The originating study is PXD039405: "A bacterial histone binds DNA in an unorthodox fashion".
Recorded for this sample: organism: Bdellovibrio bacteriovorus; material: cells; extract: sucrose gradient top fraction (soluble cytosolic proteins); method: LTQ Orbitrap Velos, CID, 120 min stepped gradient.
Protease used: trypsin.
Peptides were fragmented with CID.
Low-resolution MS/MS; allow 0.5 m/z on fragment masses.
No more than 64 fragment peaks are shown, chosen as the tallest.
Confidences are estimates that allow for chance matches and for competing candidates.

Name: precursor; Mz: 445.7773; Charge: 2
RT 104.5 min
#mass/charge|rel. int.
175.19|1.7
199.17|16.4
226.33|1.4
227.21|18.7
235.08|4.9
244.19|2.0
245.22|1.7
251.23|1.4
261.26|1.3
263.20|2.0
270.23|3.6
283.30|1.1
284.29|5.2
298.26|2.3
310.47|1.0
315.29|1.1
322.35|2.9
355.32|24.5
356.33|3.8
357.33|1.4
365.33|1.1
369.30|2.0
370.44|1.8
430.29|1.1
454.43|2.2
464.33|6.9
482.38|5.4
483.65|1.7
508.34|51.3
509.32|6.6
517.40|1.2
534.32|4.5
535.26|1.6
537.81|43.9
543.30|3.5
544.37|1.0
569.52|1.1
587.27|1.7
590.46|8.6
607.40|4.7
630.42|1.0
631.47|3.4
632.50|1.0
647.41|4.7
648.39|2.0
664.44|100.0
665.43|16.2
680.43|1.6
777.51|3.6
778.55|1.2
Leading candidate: LLGVVSFR
Reliability: 0.99
Molecular formula: C42H71N11O10
Calculated mass: 889.5385 Da
Precursor error: +1.7 ppm
Intensity explained: 73%
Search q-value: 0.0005
Neutral mass: 889.540 Da
Stretches of unproven order: F7-R8
Peaks accounted for: 322.35 y2, 508.34 y4, 607.40 y5, 664.44 y6, 777.51 y7, 227.21 b2, 284.29 b3, 482.38 b5, 590.46 y5-NH3, 647.41 y6-NH3, 464.33 b5-H2O, 199.17 a2, 355.32 a4, 454.43 a5, 509.32 y4+i, 648.39 y6-NH3+i, 665.43 y6+i, 778.55 y7+i